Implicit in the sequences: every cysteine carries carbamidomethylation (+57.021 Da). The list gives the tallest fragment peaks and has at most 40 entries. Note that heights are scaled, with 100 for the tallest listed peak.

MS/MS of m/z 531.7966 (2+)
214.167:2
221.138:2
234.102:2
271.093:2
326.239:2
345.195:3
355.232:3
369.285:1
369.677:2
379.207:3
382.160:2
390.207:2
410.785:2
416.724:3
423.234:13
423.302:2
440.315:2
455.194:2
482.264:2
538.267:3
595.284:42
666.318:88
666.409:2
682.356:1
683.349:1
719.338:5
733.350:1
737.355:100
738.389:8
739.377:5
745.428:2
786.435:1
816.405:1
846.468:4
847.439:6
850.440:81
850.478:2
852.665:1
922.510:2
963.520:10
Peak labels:
423.234 → y(3) +TFR
538.267 → y(4) +D
595.284 → y(5) +G
666.318 → y(6) +A
737.355 → y(7) +A
850.440 → y(8) +I
963.520 → y(9) +L
482.264 → y(9)^2+
326.239 → b(3) +VLI
719.338 → y(7)-H2O
Best candidate: VLIAAGDTFR
Chance of being right: 99%
Other contenders: none found
Mods: none; Elemental formula: C48H79N13O14; Calculated mass: 1061.5869 Da; Error: -7.8 ppm; Share of listed intensity explained: 82%; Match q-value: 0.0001; Protein match: Signal recognition particle receptor FtsY (ftsY, A0A0H3CEE0); Residues: 140-149; Neutral mass: 1061.579 Da

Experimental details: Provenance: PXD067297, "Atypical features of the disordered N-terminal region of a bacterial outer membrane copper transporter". Organism: Caulobacter vibrioides NA1000. The sample: strain: NA1000; medium: PYE. Peptides were generated by digestion with trypsin. The peptides were measured on timsTOF Pro.